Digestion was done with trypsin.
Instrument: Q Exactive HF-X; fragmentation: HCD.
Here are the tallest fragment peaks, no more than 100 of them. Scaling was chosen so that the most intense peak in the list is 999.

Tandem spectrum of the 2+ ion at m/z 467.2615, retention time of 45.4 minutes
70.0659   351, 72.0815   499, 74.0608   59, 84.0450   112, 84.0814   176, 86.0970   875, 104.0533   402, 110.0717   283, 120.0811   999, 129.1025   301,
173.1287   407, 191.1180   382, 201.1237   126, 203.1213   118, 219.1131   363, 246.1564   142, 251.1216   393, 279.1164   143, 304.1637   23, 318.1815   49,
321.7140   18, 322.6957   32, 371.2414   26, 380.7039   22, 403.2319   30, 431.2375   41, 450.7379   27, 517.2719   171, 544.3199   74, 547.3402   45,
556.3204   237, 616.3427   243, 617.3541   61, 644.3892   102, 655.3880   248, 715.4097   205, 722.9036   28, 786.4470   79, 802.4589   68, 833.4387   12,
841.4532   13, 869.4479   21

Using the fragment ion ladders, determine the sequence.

A precursor at m/z 467.2615 with charge 2+ means a neutral mass of 932.508 Da.

y ions read from the C-terminal end; the starting point is water plus a proton (19.018):
y2 304.1637: +285.1459 = a gap consistent with E + R, or V + W
y3 403.2319: +99.0682 = V
y4 517.2719: +114.0400 = N
y5 616.3427: +99.0708 = V
y6 715.4097: +99.0670 = V
y7 786.4470: +71.0373 = A
Taking the last y ion from MH+ leaves 147.07 = F

b series (read from the N-terminus; start 1.007, a proton):
b2 219.1131: +218.1058 = a gap consistent with A + F
b3 318.1815: +99.0684 = V

What the steps support is FAVVNV[gap 285.1459]; they leave the rest open.

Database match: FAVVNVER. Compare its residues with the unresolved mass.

The gap of 285.1459 is ER, calculated 285.144.
The whole peptide comes to 932.508 Da, against 932.508 measured.

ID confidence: almost certain
Peaks accounted for:
imm(V) 72.0815
imm(E-H2O) 84.0450
imm(F) 120.0811
a2 191.1180
b2 219.1131
y2 304.1637
b3 318.1815
y3 403.2319
y4 517.2719
y5 616.3427
y6 715.4097
y7 786.4470